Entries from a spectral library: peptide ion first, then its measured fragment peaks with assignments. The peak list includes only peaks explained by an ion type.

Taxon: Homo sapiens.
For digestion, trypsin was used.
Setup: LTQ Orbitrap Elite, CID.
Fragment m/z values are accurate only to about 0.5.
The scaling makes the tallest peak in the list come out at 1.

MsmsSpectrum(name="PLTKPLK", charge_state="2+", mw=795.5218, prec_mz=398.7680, mz_array=[183.19, 211.20, 260.22, 357.38, 485.37, 586.45, 699.60], intensity_array=[0.33, 0.26, 0.18, 0.36, 0.19, 0.39, 1.00], label=["a2", "b2", "y2", "y3", "y4", "y5", "y6"])
Probability: 98%

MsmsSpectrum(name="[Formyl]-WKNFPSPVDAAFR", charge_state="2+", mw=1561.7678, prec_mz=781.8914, mz_array=[322.26, 343.28, 439.37, 440.24, 464.34, 465.31, 579.36, 587.31, 862.62, 942.54, 959.65, 960.55, 1099.70, 1100.71, 1106.63, 1107.58, 1220.75], intensity_array=[0.03, 0.05, 0.04, 0.05, 0.19, 0.04, 0.02, 0.14, 0.04, 0.02, 1.00, 0.37, 0.08, 0.03, 0.29, 0.08, 0.08], label=["y2", "b2", "b3-H2O", "b3-NH3", "y4", "y4 isotope", "y5", "b4-NH3", "y8", "y9-NH3", "y9", "y9 isotope", "b9", "b9 isotope", "y10", "y10 isotope", "y11"])
Probability: 85%